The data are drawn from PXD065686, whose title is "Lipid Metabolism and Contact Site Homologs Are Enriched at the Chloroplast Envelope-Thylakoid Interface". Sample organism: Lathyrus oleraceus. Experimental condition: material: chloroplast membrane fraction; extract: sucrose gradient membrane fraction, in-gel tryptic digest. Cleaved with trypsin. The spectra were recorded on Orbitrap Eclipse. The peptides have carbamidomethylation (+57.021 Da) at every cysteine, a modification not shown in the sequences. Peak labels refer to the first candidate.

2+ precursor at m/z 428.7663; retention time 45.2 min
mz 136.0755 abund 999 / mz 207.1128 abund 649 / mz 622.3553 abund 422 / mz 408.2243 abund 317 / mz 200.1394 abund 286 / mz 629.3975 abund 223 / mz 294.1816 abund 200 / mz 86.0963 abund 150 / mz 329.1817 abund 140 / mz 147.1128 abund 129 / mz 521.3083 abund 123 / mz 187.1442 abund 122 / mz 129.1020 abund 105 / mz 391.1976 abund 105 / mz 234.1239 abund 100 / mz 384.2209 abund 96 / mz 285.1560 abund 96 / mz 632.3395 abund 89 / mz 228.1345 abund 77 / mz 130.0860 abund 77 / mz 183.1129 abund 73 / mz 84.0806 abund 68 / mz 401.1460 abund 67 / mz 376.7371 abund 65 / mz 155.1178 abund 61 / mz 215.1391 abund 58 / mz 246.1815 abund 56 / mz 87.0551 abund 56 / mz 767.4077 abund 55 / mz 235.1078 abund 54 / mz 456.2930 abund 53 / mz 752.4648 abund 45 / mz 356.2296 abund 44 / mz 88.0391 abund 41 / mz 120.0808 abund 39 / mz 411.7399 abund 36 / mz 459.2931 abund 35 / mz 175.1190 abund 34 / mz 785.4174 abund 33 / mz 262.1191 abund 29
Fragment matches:
147.1128 y1
246.1815 y2
459.2931 y4
629.3975 y6
228.1345 b2
285.1560 b3
129.1020 y1-18
130.0860 y1-17
87.0551 a1
200.1394 a2
84.0806 Imm-K-17
86.0963 Imm-L/I
Putative peptide: NLGLNVVK [0.99]
PTMs: none
Elemental formula: C38H69N11O11
Calculated mass: 855.5178 Da
Cleavages seen: 5 of 7
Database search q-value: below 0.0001
Protein's organism: Pisum sativum
Observed mass: 855.518 Da
Order not fixed by the main ion series: N1-L2, N5-V6
Probable second peptide in the scan: AYTINFK, charge 2, m/z 428.73; its peaks: b2 235.1078, y2 294.1816, y3 408.2243, y4 521.3083, y5 622.3553, y6 785.4174